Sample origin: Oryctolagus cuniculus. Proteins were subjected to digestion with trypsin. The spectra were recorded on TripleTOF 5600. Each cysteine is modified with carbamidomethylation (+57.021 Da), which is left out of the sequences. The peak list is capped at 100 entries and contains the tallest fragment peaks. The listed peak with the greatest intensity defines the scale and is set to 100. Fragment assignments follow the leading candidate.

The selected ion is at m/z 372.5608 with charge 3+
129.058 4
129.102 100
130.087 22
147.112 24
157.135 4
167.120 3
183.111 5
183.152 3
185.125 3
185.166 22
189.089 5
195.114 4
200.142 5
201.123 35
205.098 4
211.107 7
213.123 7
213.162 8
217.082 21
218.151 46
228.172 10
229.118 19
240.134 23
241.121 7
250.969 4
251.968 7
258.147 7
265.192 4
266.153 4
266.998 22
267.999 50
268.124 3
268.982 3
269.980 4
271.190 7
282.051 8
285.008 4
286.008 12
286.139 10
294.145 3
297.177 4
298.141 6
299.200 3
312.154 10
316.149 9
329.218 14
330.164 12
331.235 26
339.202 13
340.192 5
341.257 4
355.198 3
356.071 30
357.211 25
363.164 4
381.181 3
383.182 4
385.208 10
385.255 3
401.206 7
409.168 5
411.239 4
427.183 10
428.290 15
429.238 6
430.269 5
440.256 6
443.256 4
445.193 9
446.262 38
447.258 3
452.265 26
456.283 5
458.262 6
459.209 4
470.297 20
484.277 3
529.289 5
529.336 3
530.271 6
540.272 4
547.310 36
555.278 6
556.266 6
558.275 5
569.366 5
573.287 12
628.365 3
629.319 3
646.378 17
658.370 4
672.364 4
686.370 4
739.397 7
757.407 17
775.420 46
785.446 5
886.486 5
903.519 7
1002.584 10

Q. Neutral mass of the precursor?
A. 1114.661 Da, found by subtracting 1.00728 from the m/z and multiplying the difference by 3.

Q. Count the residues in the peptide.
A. 10 amino acid residues.

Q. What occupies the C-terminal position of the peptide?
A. That is lysine (K).

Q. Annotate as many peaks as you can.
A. 129.102 y1-H2O, 130.087 y1-NH3, 147.112 y1, 185.166 a2, 200.142 y2-H2O, 201.123 y2-NH3, 213.162 b2, 218.151 y2, 298.141 int(VTD-H2O), 312.154 int(EVT-H2O), 316.149 int(VTD), 330.164 int(EVT), 331.235 y3, 339.202 int(VKE-H2O), 341.257 b3, 357.211 int(VKE), 401.206 int(TDLA), 429.238 y4-NH3, 443.256 y8-H2O++, 445.193 int(EVTD), 446.262 y4, 452.265 y8++, 456.283 int(VKEV), 458.262 int(KEVT), 470.297 b4, 547.310 y5, 569.366 b5, 628.365 y6-H2O, 646.378 y6, 757.407 y7-H2O, 775.420 y7, 785.446 b7, 886.486 y8-NH3, 903.519 y8, 1002.584 y9

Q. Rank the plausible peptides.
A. LVKEVTDLAK
Assignment confidence: very strong

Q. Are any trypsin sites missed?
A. Missed after K3; count 1.

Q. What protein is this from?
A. Albumin (ALB, P49065), residues 66 to 75.

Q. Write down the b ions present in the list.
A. b2, b3, b4, b5 and b7.